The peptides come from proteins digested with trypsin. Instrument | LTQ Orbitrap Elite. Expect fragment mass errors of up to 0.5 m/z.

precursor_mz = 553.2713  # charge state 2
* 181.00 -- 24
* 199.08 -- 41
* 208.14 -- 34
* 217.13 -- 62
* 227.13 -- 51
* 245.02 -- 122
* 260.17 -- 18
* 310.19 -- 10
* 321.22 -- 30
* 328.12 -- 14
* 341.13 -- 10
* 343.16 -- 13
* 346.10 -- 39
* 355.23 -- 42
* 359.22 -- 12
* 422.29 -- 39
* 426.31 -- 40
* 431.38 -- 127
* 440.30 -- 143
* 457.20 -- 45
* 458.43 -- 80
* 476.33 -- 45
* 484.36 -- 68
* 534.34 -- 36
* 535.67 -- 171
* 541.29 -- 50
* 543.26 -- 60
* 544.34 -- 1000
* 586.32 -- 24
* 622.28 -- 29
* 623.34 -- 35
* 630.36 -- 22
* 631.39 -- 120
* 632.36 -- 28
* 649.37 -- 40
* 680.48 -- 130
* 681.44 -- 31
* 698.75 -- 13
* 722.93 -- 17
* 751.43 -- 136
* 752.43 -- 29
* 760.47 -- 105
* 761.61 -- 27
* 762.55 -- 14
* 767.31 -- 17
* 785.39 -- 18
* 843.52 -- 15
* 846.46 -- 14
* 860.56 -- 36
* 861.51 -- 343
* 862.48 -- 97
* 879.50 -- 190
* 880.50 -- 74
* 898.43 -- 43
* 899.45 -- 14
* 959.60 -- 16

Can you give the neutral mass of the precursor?
1104.528 Da [(m/z − 1.00728) × 2].

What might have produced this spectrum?
DETEFYLGK[Label:2H(4)] (prob. 99%)

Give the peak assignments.
208.14 (y2), 217.13 (a2), 227.13 (b2-H2O), 245.02 (b2), 321.22 (y3), 328.12 (b3-H2O), 346.10 (b3), 431.38 (y7++), 457.20 (b4-H2O), 484.36 (y4), 544.34 (precursor-H2O++), 622.28 (b5), 631.39 (y5), 632.36 (y5 isotope), 760.47 (y6), 761.61 (y6 isotope), 767.31 (b6-H2O), 843.52 (y7-H2O), 861.51 (y7), 862.48 (y7 isotope), 898.43 (b7), 899.45 (b7 isotope)

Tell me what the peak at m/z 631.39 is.
The annotation at m/z 631.39 is y5, which stands for the last 5 residues (FYLGK), charge 1+.

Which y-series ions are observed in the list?
y2, y3, y4, y5, y6 and y7.